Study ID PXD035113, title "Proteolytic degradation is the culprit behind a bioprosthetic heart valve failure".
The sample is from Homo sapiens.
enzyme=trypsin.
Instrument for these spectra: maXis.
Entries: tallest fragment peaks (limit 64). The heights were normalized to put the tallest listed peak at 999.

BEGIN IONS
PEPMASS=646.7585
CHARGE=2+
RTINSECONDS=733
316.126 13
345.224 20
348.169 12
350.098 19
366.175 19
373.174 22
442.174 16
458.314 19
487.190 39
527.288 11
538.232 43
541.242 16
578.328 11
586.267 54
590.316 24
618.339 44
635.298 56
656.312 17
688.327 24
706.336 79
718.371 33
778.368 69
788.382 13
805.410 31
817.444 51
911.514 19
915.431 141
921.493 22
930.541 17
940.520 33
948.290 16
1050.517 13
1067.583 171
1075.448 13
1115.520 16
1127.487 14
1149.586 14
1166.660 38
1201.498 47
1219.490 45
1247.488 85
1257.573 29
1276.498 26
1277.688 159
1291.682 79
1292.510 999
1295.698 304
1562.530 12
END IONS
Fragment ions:
| m/z | ion |
|---|---|
| 345.224 | y3 |
| 458.314 | y4 |
| 618.339 | y5 |
| 778.368 | y6 |
| 915.431 | y7 |
| 1075.448 | y8 |
| 538.232 | y8²⁺ |
| 948.290 | b6 |
| 350.098 | a2 |
| 1292.510 | precursor |
Top hit: [Carbamidomethyl]-C[Carbamidomethyl]C[Carbamidomethyl]HC[Carbamidomethyl]C[Carbamidomethyl]LLGR [40%]; alternatively another sequence or form [60%]
Observed mass: 1291.502 Da